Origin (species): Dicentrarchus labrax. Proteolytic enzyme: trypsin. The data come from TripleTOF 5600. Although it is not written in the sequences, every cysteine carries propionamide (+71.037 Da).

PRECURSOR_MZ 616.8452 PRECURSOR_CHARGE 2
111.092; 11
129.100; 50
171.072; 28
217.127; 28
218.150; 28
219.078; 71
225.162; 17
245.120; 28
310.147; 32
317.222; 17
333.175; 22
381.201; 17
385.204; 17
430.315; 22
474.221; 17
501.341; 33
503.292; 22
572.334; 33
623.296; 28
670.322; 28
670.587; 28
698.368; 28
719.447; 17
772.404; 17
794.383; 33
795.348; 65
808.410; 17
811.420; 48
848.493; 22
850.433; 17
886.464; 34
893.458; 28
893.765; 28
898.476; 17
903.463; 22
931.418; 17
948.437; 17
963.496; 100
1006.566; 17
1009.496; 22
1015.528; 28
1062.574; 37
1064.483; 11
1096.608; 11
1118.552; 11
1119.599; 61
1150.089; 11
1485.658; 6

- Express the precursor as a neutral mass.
  (m/z − 1.00728) × 2 = 1231.676 Da.

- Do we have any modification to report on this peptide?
  None to report.

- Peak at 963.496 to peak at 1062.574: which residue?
  They sit 99.078 apart, and that matches valine (V) (residue mass 99.068).

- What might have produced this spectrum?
  IGVDEFAALVKA, probability 0.99

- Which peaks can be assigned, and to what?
  218.150 y2, 317.222 y3, 385.204 b4, 501.341 y5, 572.334 b11++, 719.447 y7, 848.493 y8, 898.476 b9-H2O, 963.496 y9, 1015.528 b10, 1062.574 y10, 1119.599 y11

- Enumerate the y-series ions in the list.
  y2, y3, y5, y7, y8, y9, y10 and y11.

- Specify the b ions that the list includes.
  b4, b10 and b11.

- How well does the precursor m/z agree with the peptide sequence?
  Referenced to the computed m/z of 616.8479, the error is -4.4 ppm.

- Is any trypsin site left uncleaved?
  n = 1; after K11.